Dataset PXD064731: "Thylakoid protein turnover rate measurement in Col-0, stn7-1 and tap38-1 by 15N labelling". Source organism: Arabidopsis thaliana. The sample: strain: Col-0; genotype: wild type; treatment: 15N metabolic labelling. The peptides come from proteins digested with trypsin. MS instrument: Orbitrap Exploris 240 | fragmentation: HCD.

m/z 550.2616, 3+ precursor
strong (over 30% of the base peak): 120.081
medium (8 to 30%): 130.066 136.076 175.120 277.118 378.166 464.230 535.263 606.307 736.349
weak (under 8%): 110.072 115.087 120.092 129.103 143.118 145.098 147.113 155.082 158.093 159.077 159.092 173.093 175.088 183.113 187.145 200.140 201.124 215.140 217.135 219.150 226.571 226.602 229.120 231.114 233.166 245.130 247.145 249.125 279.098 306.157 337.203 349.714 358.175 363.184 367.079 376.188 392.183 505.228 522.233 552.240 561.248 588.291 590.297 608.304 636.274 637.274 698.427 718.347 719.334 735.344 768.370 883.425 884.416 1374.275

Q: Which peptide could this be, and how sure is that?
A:
1) EFVYDLFEAATGMR, probability 99%

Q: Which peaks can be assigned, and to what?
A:
120.081  imm(F)
136.076  imm(Y)
606.307  y6
464.230  y4
277.118  b2
378.166  internal VYD
535.263  y5
175.120  y1
735.344  y7
363.184  y3
249.125  a2
201.124  internal DL-CO
358.175  b3-H2O
279.098  internal YD
229.120  internal DL
158.093  y1-NH3
376.188  b3
155.082  internal AT-H2O
247.145  internal FV
159.077  internal TG
392.183  internal YDL
636.274  b5-H2O
145.098  internal AT-CO
588.291  y6-H2O
505.228  internal DLFE
306.157  y2
173.093  internal AT
219.150  internal FV-CO